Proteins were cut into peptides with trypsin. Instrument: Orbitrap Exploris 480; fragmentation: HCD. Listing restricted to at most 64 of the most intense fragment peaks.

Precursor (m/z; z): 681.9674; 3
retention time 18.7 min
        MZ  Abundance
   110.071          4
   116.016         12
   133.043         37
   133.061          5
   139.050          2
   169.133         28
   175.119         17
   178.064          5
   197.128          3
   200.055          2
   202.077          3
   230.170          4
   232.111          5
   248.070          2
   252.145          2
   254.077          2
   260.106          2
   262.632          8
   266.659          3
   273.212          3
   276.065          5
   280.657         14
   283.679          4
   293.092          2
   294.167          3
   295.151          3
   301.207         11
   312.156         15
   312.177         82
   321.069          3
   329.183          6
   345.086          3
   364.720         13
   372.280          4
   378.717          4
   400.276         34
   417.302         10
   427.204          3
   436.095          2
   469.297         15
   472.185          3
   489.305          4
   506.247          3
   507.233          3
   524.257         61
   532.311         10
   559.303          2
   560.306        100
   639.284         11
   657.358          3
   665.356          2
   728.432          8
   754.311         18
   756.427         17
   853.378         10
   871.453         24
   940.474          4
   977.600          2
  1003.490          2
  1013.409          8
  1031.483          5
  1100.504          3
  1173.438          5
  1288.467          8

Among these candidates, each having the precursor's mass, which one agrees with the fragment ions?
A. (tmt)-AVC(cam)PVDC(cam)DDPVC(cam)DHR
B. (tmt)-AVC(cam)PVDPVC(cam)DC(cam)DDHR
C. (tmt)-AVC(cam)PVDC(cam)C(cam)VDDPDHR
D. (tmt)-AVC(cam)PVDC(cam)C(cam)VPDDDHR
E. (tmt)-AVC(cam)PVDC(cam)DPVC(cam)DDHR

(tmt)-AVC(cam)PVDC(cam)C(cam)VDDPDHR, candidate C. Matching b and y ions: 13 for A, 11 for B, 18 for C, 15 for D and 13 for E.

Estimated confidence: secure
Ions assigned: 175.119: y1, 312.177: y2, 427.204: y3, 524.257: y4, 262.632: y4 2+, 639.284: y5, 754.311: y6, 853.378: y7, 1013.409: y8, 1173.438: y9, 1288.467: y10, 301.207: b1, 400.276: b2, 560.306: b3, 657.358: b4, 756.427: b5, 871.453: b6, 1031.483: b7, 294.167: y2-H2O, 295.151: y2-NH3, 506.247: y4-H2O, 507.233: y4-NH3, 273.212: a1, 372.280: a2, 532.311: a3, 728.432: a5, 1003.490: a7, 169.133: int PV-CO, 197.128: int PV, 232.111: int VC(cam)-CO, 248.070: int DC(cam)-CO, 260.106: int VC(cam), 276.065: int DC(cam), 312.156: int PVD, 321.069: int C(cam)C(cam), 436.095: int DC(cam)C(cam), 472.185: int C(cam)PVD, 110.071: immonium H, 133.043: immonium C(cam), 230.170: tag ion